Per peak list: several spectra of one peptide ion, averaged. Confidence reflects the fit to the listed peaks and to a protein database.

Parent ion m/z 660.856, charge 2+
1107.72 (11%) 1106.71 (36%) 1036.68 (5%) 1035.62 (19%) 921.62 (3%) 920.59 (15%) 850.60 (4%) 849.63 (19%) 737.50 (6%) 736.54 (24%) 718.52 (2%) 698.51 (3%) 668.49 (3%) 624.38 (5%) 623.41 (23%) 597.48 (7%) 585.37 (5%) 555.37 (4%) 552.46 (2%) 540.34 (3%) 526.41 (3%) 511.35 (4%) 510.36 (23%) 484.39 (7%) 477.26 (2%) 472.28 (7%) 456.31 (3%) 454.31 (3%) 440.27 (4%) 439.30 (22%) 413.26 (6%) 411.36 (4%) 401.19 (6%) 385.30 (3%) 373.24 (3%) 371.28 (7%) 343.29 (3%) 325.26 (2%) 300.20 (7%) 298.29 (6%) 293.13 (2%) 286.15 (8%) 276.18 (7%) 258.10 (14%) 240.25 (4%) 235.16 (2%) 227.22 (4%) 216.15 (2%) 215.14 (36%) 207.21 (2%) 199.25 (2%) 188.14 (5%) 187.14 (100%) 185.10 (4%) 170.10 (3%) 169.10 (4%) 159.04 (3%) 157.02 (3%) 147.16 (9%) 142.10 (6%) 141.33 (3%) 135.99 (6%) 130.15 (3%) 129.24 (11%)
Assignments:
147.16 → y1+
276.18 → y2+
439.30 → y3+
510.36 → y4+
623.41 → y5+
736.54 → y6+
849.63 → y7+
920.59 → y8+
1035.62 → y9+
1106.71 → y10+
215.14 → b2+
286.15 → b3+
401.19 → b4+
472.28 → b5+
585.37 → b6+
698.51 → b7+
129.24 → y1-H2O+
718.52 → y6-H2O+
454.31 → b5-H2O+
187.14 → a2+
373.24 → a4+
258.10 → a3+ or y2-H2O+
440.27 → y3+ iso1
511.35 → y4+ iso1
624.38 → y5+ iso1
737.50 → y6+ iso1
850.60 → y7+ iso1
921.62 → y8+ iso1
1036.68 → y9+ iso1
1107.72 → y10+ iso1
Potential peptides:
  DVADALLLAYEK	99%
Mods: none
Calculated monoisotopic mass: 1319.6973 Da
Bond coverage: 10 of 11
Stretches of unproven order: D1-V2

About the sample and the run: The sample was obtained from Zea mays. The data were collected using HCD fragmentation. Fragment tolerance: 0.5 m/z.